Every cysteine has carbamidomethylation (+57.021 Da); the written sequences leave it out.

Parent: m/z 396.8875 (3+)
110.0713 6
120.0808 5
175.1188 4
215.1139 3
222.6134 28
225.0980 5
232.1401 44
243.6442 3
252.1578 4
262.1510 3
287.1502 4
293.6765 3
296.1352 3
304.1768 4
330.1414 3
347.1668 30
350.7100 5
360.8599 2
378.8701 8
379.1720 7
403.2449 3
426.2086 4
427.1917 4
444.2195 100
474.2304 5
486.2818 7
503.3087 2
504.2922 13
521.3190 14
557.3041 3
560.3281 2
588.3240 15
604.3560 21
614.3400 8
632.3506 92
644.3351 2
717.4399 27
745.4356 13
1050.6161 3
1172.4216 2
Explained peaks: 175.1188 (y1 +R) | 232.1401 (y2 +G) | 347.1668 (y3 +N(deam)) | 444.2195 (y4 +P) | 222.6134 (y4^2) | 557.3041 (y5 +L) | 304.1768 (b2 +FR) | 403.2449 (b3 +V) | 504.2922 (b4 +T) | 632.3506 (b5 +Q) | 745.4356 (b6 +L) | 215.1139 (y2-NH3) | 330.1414 (y3-NH3) | 426.2086 (y4-H2O) | 427.1917 (y4-NH3) | 287.1502 (b2-NH3) | 486.2818 (b4-H2O) | 243.6442 (b4-H2O^2) | 614.3400 (b5-H2O) | 604.3560 (a5) | 717.4399 (a6) | 120.0808 (imm F)
First choice: FRVTQLPN(deam)GR, 99%
PTMs: deamidation on N8
Calculated mass: 1187.6411 Da
Precursor mass error: -0.4 ppm
Matched intensity: 83%
Bond coverage: 8 of 9
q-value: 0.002
Protein match: Programmed cell death protein 1 (PDCD1, Q15116)
Protein positions: 95-104
Taxon: Homo sapiens
Neutral mass: 1187.641 Da

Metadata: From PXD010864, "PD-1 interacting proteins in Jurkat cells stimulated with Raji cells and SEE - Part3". The sample was obtained from Homo sapiens. The sample: strain: Jurkat T cells with Raji B cells; material: cell lysate; extract: Strep-Tactin affinity purification of PD-1 complexes. Proteins were proteolysed with trypsin. The instrument in this experiment was Orbitrap Fusion Lumos. Fragment m/z values are singly charged equivalents where a charge could be assigned, and as recorded otherwise.